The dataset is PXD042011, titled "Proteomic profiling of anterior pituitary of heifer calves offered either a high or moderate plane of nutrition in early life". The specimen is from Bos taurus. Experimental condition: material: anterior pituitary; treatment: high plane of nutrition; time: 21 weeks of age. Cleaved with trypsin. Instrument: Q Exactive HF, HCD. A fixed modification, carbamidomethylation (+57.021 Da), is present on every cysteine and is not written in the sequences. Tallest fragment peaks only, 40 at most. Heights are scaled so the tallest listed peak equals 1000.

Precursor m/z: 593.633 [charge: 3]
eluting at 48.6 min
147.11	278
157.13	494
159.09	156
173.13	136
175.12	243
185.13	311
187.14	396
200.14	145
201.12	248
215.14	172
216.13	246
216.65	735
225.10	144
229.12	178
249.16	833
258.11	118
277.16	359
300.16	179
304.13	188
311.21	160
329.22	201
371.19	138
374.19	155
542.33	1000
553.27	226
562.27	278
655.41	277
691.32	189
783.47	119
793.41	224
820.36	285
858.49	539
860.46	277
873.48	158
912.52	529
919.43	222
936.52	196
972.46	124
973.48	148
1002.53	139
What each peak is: 175.12 is y1; 562.27 is y4; 691.32 is y5; 820.36 is y6; 919.43 is y7; 553.27 is b5; 374.19 is b7++; 860.46 is b8; 159.09 is imm W
Candidate: RPPDSPPIVEEWNSR
Chance of being right: 0.99
Modifications: none
Chemical formula: C78H119N23O25
Theoretical neutral mass: 1777.8747 Da
Intensity explained: 18%
Taxon: Bos taurus
Residues the ladder does not order: R1-S5, W12-S14